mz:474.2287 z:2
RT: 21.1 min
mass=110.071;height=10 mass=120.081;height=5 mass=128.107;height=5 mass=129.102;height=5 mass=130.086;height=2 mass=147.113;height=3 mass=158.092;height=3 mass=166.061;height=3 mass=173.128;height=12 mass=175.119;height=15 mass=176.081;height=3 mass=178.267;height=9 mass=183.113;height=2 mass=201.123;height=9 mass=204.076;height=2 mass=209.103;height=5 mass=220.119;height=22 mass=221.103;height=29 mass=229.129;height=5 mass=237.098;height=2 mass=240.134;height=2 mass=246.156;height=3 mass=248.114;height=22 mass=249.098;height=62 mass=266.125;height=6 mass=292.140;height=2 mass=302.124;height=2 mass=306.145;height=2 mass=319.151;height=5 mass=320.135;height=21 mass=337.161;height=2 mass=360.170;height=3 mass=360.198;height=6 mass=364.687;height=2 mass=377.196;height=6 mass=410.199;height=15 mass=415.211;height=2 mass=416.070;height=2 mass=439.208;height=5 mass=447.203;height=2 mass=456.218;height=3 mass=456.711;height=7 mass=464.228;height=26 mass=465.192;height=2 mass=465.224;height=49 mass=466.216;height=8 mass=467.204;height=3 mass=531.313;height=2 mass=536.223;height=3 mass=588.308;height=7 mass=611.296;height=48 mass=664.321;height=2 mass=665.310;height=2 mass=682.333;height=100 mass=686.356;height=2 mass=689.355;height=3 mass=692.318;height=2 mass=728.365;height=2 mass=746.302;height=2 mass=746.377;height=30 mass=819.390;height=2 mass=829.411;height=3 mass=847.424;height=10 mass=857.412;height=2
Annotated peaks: 175.12 -> y1 +R | 246.16 -> y2 +A | 377.20 -> y3 +M | 464.23 -> y4 +S | 611.30 -> y5 +F | 682.33 -> y6 +A | 819.39 -> y7 +H | 410.20 -> y7^2+ | 266.13 -> b2 +QH | 337.16 -> b3 +A | 158.09 -> y1-NH3 | 229.13 -> y2-NH3 | 360.17 -> y3-NH3 | 447.20 -> y4-NH3 | 664.32 -> y6-H2O | 665.31 -> y6-NH3 | 248.11 -> b2-H2O | 249.10 -> b2-NH3 | 319.15 -> b3-H2O | 320.14 -> b3-NH3 | 466.22 -> b4-H2O | 467.20 -> b4-NH3 | 465.22 -> p-H2O^2+ | 209.10 -> int. HA | 306.15 -> int. AFS | 110.07 -> imm. H | 120.08 -> imm. F
Peptide call: QHAFSMAR
Conf.: 99%
Modifications: none; Theoretical neutral mass: 946.4443 Da; Precursor error: -1.6 ppm; Cleavages seen: 7 of 7; Measured neutral mass: 946.443 Da; Order not fixed by the main ion series: none
Likely co-fragmented peptide: VTGTLDANR, 2+, precursor 473.75. Ions: 201.12 -> b2 | 360.20 -> y3 | 588.31 -> y5 | 689.36 -> y6 | 746.38 -> y7 | 847.42 -> y8

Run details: Sample conditions: organism: Papio (baboon). The peptides come from proteins digested with trypsin. Data were collected with HCD fragmentation on Orbitrap Fusion Lumos.